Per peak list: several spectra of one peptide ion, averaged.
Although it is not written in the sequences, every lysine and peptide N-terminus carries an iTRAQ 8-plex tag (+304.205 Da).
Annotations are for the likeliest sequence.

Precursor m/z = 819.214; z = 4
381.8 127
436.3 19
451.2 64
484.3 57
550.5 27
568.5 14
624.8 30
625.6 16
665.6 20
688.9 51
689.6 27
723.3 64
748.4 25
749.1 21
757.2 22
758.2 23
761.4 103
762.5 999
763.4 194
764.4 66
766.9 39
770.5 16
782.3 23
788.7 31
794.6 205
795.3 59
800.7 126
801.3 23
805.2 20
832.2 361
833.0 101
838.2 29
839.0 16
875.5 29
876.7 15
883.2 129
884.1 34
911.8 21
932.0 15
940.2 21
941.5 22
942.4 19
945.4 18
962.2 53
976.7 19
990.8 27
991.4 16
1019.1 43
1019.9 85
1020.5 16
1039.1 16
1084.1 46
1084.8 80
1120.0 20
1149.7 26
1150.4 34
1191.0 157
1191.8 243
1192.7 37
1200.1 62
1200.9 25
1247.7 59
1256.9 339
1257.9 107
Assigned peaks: 381.8 is y4++ | 436.3 is b1+ | 451.2 is y1+ | 484.3 is b3++ | 550.5 is y2+ | 665.6 is y3+ | 688.9 is b7++ | 762.5 is y4+ | 763.4 is y4+ isotope | 875.5 is y5+ | 883.2 is b10++ | 911.8 is b11++ | 962.2 is b12++ | 1019.9 is b13++ | 1084.1 is b14++ | 1149.7 is b15++ | 1191.0 is b16-H2O++ | 1200.1 is b16++ | 1256.9 is b17++
Candidate: MVKPALQFIQGTDEMTIPDVK, 99%
Modified residues: only the fixed ones | Elemental formula: C126[13C]21H245N34[15N]3O41S2 | Bonds covered: 14 of 20 | Protein match: Photosystem II reaction center PSB28 protein, chloroplastic (PSB28, Q8W0Y8)

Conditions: The biological material was derived from Arabidopsis thaliana. These are CID spectra. Fragments were measured at unit resolution, so match them within 0.5 m/z.